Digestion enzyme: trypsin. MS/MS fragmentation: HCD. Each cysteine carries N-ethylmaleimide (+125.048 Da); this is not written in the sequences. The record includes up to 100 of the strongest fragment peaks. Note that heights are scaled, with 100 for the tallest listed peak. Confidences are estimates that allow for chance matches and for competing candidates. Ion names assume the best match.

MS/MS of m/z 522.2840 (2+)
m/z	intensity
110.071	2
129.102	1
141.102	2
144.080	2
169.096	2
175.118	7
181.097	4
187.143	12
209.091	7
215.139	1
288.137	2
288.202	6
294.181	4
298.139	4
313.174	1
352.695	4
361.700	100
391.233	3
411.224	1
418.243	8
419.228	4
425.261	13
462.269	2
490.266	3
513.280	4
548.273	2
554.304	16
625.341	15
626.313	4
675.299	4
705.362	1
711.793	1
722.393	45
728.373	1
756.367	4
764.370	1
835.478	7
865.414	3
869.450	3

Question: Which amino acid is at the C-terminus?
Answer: R (arginine).

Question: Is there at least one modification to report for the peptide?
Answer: Yes - cyclisation to pyroglutamate on the N-terminus.

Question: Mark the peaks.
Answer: [(110.071, "imm H"), (141.102, "int. PA-CO"), (169.096, "int. PA"), (175.118, "y1"), (181.097, "a2"), (209.091, "b2"), (288.202, "y2"), (294.181, "a3"), (298.139, "int. PAE"), (313.174, "y5^2+"), (352.695, "y6-H2O^2+"), (361.700, "y6^2+"), (391.233, "a4"), (411.224, "int. LPAE"), (418.243, "y7^2+"), (419.228, "b4"), (425.261, "y3"), (462.269, "a5"), (490.266, "b5"), (513.280, "parent-H2O^2+"), (554.304, "y4"), (625.341, "y5"), (705.362, "y6-NH3"), (722.393, "y6"), (728.373, "a7"), (756.367, "b7"), (835.478, "y7"), (869.450, "b8")]

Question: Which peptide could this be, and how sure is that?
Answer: [-17.0265]-QPLPAEHLR
ID confidence: very high

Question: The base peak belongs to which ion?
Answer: The peak at m/z 361.700 is the ion y6^2+, which here means the last 6 residues (PAEHLR), charge 2+.

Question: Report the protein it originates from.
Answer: RHTO0S07e03026g1_1 (RHTO0S_07e03026g, A0A061AYR5, Rhodotorula toruloides), residues 61 to 69; number of other genes with the same peptide: 3.